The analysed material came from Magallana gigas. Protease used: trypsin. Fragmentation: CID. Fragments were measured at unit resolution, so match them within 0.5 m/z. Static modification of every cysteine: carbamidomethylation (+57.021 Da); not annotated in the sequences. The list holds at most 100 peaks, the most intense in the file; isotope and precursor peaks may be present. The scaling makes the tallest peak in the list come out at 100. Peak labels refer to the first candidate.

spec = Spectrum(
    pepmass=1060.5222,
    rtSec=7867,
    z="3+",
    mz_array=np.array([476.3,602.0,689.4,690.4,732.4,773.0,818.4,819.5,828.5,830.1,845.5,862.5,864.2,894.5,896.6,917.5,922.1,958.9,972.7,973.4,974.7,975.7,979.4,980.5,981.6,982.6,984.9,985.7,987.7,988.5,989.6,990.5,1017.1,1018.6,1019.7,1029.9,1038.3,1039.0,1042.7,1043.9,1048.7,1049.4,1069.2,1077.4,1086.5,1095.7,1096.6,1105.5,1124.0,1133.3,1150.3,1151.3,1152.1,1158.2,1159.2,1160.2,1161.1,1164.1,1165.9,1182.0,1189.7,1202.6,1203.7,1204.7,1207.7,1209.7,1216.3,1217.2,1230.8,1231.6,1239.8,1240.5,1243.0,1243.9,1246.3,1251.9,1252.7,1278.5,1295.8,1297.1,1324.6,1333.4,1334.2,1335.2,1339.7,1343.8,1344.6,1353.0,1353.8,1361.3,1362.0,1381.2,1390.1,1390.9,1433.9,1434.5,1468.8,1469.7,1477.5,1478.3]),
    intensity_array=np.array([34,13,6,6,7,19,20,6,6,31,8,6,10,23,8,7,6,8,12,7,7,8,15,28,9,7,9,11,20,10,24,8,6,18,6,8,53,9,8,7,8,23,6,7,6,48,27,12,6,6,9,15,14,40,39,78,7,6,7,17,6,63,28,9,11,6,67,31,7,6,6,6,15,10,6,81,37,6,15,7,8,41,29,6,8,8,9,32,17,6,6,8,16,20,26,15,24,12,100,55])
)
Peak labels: 1477.5 (y_25^2+), 1251.9 (y_21^2+), 1216.3 (y_20^2+), 1202.6 (y_11), 1038.3 (y_17^2+ or b_17^2+), 1095.7 (y_18^2+), 1333.4 (y_22^2+), 476.3 (y_4), 1353.0 (b_23^2+), 830.1 (y_14^2+), 980.5 (b_16-H2O^2+), 1203.7 (y_11 13C), 1433.9 (y_24^2+), 989.6 (b_16^2+), 894.5 (y_15^2+), 818.4 (y_7), 987.7 (y_16^2+), 773.0 (y_13^2+), 1018.6 (y_9), 1182.0 (b_20^2+), 1390.1 (y_23^2+), 602.0 (y_11^2+), 1105.5 (y_10 or b_10), 1343.8 (b_23-H2O^2+), 845.5 (b_8-NH3), 896.6 (b_15^2+), 732.4 (b_7-NH3), 973.4 (b_9-NH3), 917.5 (y_8), 862.5 (b_8), 1246.3 (b_21^2+), 689.4 (y_6), 1019.7 (y_9 13C), 819.5 (y_7 13C), 1189.7 (b_11-NH3)
Top candidate: LLSSNYALQDTWENRWPSTVENVPFGR
Estimated confidence: 0.99
Formula: C143H211N39O44; Mass error: -0.8 ppm; Share of listed intensity explained: 51%; Cleavages seen: 19 of 26; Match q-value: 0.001; Residues the ladder does not order: D10-T11, P17-S18, N22-V23, P24-R27